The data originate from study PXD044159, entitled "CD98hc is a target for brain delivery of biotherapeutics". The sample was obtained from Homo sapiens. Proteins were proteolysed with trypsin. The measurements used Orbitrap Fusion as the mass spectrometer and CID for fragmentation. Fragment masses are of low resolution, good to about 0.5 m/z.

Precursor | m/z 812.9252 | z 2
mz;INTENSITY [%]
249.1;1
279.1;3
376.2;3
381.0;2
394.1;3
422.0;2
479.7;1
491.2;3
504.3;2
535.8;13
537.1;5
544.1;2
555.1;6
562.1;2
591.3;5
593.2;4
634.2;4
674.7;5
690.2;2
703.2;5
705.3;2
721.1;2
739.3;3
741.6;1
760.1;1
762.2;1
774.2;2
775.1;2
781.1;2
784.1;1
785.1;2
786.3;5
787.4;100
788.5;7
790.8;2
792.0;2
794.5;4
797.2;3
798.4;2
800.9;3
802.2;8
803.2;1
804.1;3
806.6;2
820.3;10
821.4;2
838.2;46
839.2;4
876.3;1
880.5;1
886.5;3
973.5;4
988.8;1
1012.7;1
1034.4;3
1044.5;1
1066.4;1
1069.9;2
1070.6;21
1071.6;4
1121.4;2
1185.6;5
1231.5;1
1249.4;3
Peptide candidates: {"EFYDPSVPVSQK[TMT6plex]": "99%"}
Mods: a TMT 6/10/11-plex tag on K12 | Molecular formula: C72[13C]4H114N15[15N]O23 | Mass error: +0.7 ppm | Explained intensity: 76% | Taxon: Homo sapiens
Peak assignments:
m/z 376.2: y1
m/z 504.3: y2
m/z 591.3: y3
m/z 787.4: y5
m/z 886.5: y6
m/z 973.5: y7
m/z 1070.6: y8
m/z 535.8: y8++
m/z 1185.6: y9
m/z 593.2: y9++
m/z 674.7: y10++
m/z 555.1: b4
m/z 739.3: b6
m/z 838.2: b7
m/z 1034.4: b9
m/z 1121.4: b10
m/z 1249.4: b11
m/z 422.0: b3-H2O
m/z 537.1: b4-H2O
m/z 634.2: b5-H2O
m/z 820.3: b7-H2O
m/z 788.5: y5 13C
m/z 821.4: b7-H2O 13C
m/z 839.2: b7 13C
m/z 1071.6: y8 13C